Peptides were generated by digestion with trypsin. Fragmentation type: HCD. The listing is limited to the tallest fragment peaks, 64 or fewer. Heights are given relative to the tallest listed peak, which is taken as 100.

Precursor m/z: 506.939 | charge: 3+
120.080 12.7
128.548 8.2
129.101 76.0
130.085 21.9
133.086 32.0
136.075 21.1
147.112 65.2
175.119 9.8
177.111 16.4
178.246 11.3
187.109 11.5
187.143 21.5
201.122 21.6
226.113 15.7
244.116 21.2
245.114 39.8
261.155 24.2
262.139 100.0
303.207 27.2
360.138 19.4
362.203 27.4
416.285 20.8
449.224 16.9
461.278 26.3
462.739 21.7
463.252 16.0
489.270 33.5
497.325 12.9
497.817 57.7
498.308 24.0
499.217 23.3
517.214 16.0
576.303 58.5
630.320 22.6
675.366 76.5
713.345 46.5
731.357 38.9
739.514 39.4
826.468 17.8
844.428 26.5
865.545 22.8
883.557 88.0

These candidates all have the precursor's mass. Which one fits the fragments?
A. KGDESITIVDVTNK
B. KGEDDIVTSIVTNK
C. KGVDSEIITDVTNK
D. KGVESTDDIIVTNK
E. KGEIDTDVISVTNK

A fits best. Ion types: b and y; matched: 9 for A, 4 for B, 5 for C, 4 for D and 4 for E.

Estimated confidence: almost certain, 99%
Peaks accounted for: 129.101 [y1-H2O] | 130.085 [y1-NH3] | 147.112 [y1] | 261.155 [y2] | 362.203 [y3] | 461.278 [y4] | 463.252 [b9-H2O++] | 499.217 [b5-H2O] | 576.303 [y5] | 630.320 [b6] | 675.366 [y6] | 713.345 [b7-H2O] | 731.357 [b7] | 844.428 [b8]